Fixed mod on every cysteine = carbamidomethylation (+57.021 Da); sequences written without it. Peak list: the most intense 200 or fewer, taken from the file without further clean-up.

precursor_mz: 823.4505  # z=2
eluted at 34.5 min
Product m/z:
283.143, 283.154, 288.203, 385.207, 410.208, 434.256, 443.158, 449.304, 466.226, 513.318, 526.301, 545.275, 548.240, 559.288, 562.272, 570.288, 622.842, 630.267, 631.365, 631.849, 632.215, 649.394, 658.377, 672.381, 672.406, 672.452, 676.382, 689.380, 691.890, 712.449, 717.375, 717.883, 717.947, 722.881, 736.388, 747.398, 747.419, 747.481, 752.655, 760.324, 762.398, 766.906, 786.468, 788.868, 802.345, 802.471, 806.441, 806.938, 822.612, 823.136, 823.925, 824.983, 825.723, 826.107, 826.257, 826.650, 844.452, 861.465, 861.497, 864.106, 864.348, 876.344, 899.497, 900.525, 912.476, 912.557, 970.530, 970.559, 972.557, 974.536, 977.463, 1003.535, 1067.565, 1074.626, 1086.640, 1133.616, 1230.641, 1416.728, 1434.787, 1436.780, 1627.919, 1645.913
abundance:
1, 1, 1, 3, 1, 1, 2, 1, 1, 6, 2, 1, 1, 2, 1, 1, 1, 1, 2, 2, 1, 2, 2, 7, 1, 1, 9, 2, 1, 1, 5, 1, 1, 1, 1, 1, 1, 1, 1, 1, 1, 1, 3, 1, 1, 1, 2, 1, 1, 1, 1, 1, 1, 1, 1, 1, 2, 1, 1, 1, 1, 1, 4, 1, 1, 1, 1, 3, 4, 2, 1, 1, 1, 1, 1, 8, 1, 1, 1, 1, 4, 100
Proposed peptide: LVGDKYANLPASEIR (0.90)
Modified residues: none
Elemental formula: C73H120N20O23
Calculated mass: 1644.8835 Da
Bond coverage: 10 of 14
Protein match: Fatty-acid-binding protein 1 (FAP1, Q9M1X2)
Taxon: Arabidopsis thaliana
Annotation:
mz,ion
676.382,b6
1133.616,y10
672.381,y6
717.375,y13++
899.497,y8
385.207,b4
974.536,b9
717.883,y13++ M+1
970.530,y9
747.398,b7
622.842,y11-NH3++
766.906,y14++
288.203,y2
736.388,b14++
1416.728,y13-NH3
861.465,b8

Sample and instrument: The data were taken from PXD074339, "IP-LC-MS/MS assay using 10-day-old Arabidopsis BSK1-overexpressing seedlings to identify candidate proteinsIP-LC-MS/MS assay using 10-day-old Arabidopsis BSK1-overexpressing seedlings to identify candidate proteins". Biological source: Arabidopsis thaliana. The study seeks proteins that interact with the kinase BSK1 in Arabidopsis. Experimental condition: material: seedlings; time: 10 days; extract: anti-GFP immunoprecipitation. The peptides come from proteins digested with trypsin. Measured on timsTOF Pro (CID).